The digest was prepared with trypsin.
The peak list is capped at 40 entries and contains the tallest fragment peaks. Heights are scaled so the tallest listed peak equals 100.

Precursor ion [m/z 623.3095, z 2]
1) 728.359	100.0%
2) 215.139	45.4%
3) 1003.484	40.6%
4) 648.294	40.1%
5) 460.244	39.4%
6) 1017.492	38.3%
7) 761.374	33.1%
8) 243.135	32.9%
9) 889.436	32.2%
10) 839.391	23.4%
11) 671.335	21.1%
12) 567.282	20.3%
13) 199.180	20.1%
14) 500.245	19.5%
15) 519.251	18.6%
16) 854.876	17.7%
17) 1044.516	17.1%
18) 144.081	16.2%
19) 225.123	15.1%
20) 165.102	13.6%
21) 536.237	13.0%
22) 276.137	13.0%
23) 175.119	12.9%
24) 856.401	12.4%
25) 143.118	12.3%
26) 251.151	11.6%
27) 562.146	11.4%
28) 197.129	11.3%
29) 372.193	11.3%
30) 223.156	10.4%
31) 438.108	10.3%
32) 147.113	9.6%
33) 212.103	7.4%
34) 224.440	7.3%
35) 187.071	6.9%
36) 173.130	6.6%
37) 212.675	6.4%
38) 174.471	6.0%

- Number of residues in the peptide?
  Number of residues: 11.

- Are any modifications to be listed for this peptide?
  No, nothing to report.

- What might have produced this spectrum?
  ELFQGPNPTDK
Confidence: 0.99

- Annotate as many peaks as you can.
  [(728.359, "y7"), (215.139, "a2"), (1003.484, "y9"), (460.244, "y4"), (243.135, "b2"), (839.391, "y8-NH3"), (671.335, "y6"), (500.245, "b4-H2O"), (225.123, "b2-H2O"), (276.137, "int(FQ)"), (372.193, "b3-H2O"), (147.113, "y1"), (212.103, "int(PN)")]

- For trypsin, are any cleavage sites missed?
  No missed cleavages.

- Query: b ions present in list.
  b2.

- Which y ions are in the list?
  y1, y4, y6, y7 and y9.

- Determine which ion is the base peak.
  The m/z 728.359 peak is y7, meaning the last 7 residues (GPNPTDK), charge 1+.